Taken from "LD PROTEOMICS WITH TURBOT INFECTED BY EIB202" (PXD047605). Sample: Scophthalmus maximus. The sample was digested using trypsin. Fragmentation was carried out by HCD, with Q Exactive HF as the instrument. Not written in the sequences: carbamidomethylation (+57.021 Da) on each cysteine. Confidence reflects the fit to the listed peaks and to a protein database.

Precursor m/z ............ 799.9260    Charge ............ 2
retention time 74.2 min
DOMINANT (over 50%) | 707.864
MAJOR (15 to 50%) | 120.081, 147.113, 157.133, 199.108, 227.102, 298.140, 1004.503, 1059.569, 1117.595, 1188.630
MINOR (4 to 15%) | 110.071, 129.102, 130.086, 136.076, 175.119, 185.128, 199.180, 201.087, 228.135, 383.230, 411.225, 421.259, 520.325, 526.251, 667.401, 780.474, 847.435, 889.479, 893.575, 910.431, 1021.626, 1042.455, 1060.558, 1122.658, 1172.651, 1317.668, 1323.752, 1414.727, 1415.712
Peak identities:
| m/z | ion |
|---|---|
| 129.102 | y1-H2O |
| 130.086 | y1-NH3 |
| 147.113 | y1 |
| 157.133 | a2 |
| 185.128 | b2 |
| 199.108 | int(PE-CO) |
| 201.087 | int(EA) |
| 227.102 | int(PE) |
| 298.140 | int(PEA) |
| 383.230 | a4 |
| 411.225 | b4 |
| 526.251 | int(PEAID) |
| 707.864 | y12 2+ |
| 889.479 | y7 |
| 1004.503 | y8 |
| 1117.595 | y9 |
| 1188.630 | y10 |
| 1317.668 | y11 |
| 1414.727 | y12 |
Candidate peptides: {"ALPEAIDNWTDLIK": "99%"}
Modifications: none | Monoisotopic mass: 1597.8352 Da | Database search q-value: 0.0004